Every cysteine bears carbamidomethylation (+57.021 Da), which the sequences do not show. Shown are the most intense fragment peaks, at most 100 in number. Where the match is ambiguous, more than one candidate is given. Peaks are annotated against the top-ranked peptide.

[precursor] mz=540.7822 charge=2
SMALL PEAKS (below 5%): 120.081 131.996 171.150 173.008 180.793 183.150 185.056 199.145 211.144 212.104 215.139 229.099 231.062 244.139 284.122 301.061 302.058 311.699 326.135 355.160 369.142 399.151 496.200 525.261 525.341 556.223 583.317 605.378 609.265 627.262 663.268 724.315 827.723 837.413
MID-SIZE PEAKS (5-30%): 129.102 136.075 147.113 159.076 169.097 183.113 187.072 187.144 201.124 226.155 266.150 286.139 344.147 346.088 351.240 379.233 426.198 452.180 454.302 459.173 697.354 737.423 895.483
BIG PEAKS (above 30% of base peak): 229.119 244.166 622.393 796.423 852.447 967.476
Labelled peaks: 147.113: y1 +K; 244.166: y2 +P; 454.302: y4 +PI; 525.341: y5 +A; 622.393: y6 +P; 311.699: y6^2; 737.423: y7 +D; 852.447: y8 +D; 967.476: y9 +D; 229.119: b2 +LD; 344.147: b3 +D; 459.173: b4 +D; 556.223: b5 +P; 627.262: b6 +A; 724.315: b7 +P; 129.102: y1-18; 226.155: y2-18; 326.135: b3-18; 201.124: a2; 169.097: internal-PA; 183.150: internal-PI-28; 211.144: internal-PI; 231.062: internal-DD; 266.150: internal-PAP; 284.122: internal-DPA; 346.088: internal-DDD; 379.233: internal-PAPI; 399.151: internal-DDPA
Candidate peptides:
1. LDDDPAPIPK (0.99)
PTMs: none; Molecular formula: C48H77N11O17; Theoretical neutral mass: 1079.5499 Da; Intensity explained: 70%; Bond coverage: 9 of 9; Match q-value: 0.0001; Precursor neutral mass: 1079.550 Da

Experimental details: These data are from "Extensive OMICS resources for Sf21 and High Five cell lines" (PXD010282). The study's record names Spodoptera frugiperda and Trichoplusia ni. enzyme=trypsin. Fragments with a clear isotope pattern were recalculated as singly charged ions.